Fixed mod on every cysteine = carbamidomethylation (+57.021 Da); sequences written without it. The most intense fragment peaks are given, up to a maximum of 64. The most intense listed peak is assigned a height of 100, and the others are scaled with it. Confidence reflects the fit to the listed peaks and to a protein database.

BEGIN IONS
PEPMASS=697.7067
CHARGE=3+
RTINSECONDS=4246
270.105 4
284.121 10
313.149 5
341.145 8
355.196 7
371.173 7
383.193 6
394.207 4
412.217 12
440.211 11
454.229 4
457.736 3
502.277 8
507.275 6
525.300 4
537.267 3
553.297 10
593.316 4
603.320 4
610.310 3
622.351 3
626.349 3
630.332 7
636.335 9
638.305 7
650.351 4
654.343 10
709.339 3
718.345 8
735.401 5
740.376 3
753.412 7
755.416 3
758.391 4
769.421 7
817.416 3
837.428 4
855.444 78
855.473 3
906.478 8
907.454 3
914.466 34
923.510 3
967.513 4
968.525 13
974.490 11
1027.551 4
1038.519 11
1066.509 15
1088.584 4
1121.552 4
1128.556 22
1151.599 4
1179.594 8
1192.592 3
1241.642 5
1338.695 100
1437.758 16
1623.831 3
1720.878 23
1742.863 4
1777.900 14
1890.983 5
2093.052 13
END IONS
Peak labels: 502.28 y4, 630.33 y5, 758.39 y6, 855.44 y7, 968.53 y8, 1128.56 y9, 1241.64 y10, 1338.70 y11, 1437.76 y12, 1623.83 y14, 1720.88 y15, 1777.90 y16, 1890.98 y17, 654.34 b7, 753.41 b8, 636.34 b7-H2O, 735.40 b8-H2O, 626.35 a7, 270.11 internal GPD, 284.12 internal PDA, 341.15 internal GPDA, 371.17 internal PIC, 383.19 internal LGPD, 638.31 internal PQQHF, 709.34 internal PQQHFA
Possible identities:
1) VTLGPDAVPICLPQQHFAK | 99%
Modified residues: only the fixed ones
Formula: C95H151N25O26S
Calculated monoisotopic mass: 2090.0983 Da
Precursor error: -0.0 ppm
Backbone bonds with an ion: 13 of 18
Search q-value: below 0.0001
Residues the ladder does not order: V1-T2, D6-A7, H16-K19

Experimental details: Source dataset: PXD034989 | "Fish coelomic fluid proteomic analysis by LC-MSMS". For digestion, trypsin was used. Instrument | timsTOF Pro.